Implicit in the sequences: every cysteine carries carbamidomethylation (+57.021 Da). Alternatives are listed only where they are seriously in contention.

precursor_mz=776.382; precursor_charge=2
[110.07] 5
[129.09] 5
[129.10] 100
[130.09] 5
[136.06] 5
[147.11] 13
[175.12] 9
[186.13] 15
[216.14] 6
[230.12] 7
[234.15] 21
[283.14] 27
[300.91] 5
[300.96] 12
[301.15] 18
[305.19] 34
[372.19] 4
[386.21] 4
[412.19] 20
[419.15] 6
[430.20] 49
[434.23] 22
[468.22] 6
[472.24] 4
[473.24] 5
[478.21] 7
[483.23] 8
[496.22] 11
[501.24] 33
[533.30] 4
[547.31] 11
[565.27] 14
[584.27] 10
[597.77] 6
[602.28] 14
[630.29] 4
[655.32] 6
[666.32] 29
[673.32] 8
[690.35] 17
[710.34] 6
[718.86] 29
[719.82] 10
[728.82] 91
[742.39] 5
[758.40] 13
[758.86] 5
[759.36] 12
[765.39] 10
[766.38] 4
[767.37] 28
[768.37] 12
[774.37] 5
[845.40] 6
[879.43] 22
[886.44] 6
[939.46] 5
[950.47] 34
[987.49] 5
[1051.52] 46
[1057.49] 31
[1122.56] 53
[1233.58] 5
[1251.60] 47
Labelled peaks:
mz,ion
147.11,y(1) +K
234.15,y(2) +S
305.19,y(3) +A
434.23,y(4) +E
565.27,y(5) +M
666.32,y(6) +T
765.39,y(7) +V
879.43,y(8) +N
950.47,y(9) +A
1051.52,y(10) +T
1122.56,y(11) +A
1251.60,y(12) +E
690.35,y(13)²⁺ +K
718.86,y(14)²⁺ +G
301.15,b(3) +DGK
430.20,b(4) +E
501.24,b(5) +A
602.28,b(6) +T
673.32,b(7) +A
886.44,b(9) +NV
987.49,b(10) +T
129.10,y(1)-H2O
130.09,y(1)-NH3
216.14,y(2)-H2O
710.34,y(14)-NH3²⁺
283.14,b(3)-H2O
412.19,b(4)-H2O
483.23,b(5)-H2O
584.27,b(6)-H2O
655.32,b(7)-H2O
473.24,a(5)
767.37,prec-H2O²⁺
186.13,internal GK
386.21,internal GKEA
Assignment: DGKEATANVTMEASK [very strong, 99%]
PTMs: none
Theoretical neutral mass: 1550.7246 Da
Matched intensity: 71%
Backbone bonds with an ion: 14 of 14
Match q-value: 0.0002
Stretches of unproven order: none

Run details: Experimental condition: material: bacterial cells; medium: meat simulation medium; time: exponential growth phase. Peptides were generated by digestion with trypsin. MS instrument: Q Exactive HF-X | fragmentation: HCD.